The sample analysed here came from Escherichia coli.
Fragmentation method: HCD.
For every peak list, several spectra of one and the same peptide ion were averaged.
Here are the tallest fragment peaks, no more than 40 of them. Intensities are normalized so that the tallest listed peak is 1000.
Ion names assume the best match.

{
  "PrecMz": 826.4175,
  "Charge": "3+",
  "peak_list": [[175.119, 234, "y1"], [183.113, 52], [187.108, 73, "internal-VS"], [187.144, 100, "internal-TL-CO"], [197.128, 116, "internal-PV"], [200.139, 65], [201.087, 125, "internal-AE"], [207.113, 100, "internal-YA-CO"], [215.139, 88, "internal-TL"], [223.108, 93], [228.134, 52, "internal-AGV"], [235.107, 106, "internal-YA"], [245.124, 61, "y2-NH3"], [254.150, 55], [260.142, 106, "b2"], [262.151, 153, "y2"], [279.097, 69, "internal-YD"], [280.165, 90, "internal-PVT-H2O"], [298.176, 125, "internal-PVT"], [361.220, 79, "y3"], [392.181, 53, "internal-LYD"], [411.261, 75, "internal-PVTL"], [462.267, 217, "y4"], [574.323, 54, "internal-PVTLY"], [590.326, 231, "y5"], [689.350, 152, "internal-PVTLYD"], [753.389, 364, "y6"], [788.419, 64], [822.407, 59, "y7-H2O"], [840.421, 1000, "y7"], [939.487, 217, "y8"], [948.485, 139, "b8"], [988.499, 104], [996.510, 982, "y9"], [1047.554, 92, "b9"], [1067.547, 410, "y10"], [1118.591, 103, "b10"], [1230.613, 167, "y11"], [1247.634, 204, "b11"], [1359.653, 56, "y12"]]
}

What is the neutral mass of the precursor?
Neutral mass = 3 × (m/z − 1.00728) = 2476.231 Da.

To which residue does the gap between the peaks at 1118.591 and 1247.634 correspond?
The gap is 129.043, which matches glutamate (E), residue mass 129.043.

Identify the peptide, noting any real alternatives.
MKPVTLYDVAEYAGVSYQTVSR (0.99)

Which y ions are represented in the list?
y1, y2, y3, y4, y5, y6, y7, y8, y9, y10, y11 and y12.

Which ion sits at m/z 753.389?
The peak at m/z 753.389 is assigned to y6, which represents the last 6 residues (YQTVSR), charge 1+.

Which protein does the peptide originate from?
Lactose operon repressor (lacI, P03023), residues 1 to 22.

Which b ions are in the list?
b2, b8, b9, b10 and b11.